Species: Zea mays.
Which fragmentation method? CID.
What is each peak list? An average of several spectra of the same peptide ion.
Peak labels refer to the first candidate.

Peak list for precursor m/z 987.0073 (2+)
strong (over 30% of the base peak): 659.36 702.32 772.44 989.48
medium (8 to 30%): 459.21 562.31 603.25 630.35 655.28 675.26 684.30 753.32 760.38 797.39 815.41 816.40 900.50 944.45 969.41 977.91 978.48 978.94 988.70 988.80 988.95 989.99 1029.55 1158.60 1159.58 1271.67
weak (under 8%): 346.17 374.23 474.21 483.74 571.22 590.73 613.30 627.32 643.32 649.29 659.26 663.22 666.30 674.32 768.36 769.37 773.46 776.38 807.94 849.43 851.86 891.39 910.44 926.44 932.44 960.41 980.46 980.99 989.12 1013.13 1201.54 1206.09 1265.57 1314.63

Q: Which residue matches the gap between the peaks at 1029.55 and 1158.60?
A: Observed 129.05, residue mass 129.04, matched to glutamate (E).

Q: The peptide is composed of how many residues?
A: Length: 18 residues.

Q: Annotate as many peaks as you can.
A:
y3: 374.23
b5: 474.21
y5: 562.31
b6: 603.25
y6: 659.36
a7: 674.32
b7-H2O: 684.30
b7: 702.32
y7: 772.44
y7 iso1: 773.46
b8-H2O: 797.39
b8: 815.41
y8: 900.50
b9-H2O: 926.44
b9: 944.45
precursor-NH3 2+: 978.48
y9: 1029.55
y10: 1158.60
b11: 1201.54
y11: 1271.67
b12: 1314.63

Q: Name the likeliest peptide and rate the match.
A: GSSIEEVIEEQIPSTVQK
Match probability: 0.99

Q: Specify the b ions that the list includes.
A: b5, b6, b7, b8, b9, b11 and b12.

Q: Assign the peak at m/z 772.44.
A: It is y7 at m/z 772.44: the last 7 residues (IPSTVQK), charge 1+.